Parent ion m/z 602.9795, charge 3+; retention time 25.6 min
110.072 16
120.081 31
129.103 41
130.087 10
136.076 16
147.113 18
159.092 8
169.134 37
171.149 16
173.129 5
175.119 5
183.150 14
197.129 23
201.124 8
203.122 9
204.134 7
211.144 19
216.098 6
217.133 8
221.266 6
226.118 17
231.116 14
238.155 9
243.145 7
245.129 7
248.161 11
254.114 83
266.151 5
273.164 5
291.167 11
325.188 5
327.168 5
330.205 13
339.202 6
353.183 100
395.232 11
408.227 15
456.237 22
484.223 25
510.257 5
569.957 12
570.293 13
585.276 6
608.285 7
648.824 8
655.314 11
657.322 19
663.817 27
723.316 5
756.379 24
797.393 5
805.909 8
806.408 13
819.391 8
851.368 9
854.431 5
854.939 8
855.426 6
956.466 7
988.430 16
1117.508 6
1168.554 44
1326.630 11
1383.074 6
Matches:
* VPVTNKPDAEVFDFTK (firm, 99%)
Mods: none
Elemental formula: C83H127N19O26
Calculated mass: 1805.9200 Da
Error: -1.8 ppm
Explained intensity: 34%
Measured neutral mass: 1805.917 Da
Termini: one end was not made by the enzyme
Marked peaks:
m/z 120.081: immonium F
m/z 129.103: y1-18
m/z 130.087: y1-17
m/z 147.113: y1
m/z 169.134: a2
m/z 197.129: b2
m/z 248.161: y2
m/z 395.232: y3
m/z 510.257: y4
m/z 569.957: y15^3
m/z 570.293: y15^3 iso1
m/z 648.824: y11^2
m/z 657.322: y5
m/z 797.393: y14-17^2
m/z 805.909: y14^2
m/z 806.408: y14^2 iso1
m/z 854.431: y15^2
m/z 854.939: y15^2 iso1
m/z 956.466: y8
m/z 1168.554: y10

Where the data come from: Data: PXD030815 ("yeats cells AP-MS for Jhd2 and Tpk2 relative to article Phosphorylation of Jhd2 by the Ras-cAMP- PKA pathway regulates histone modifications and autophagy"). The sample derives from Saccharomyces cerevisiae. Sample conditions: material: affinity-purified protein complexes from cell lysate; medium: YPD rich medium; time: grown to OD600 1.0; extract: anti-FLAG or IgG bead affinity purification, on-bead trypsin digest. Digestion: trypsin. Precursors were fragmented using HCD; instrument: Q Exactive HF.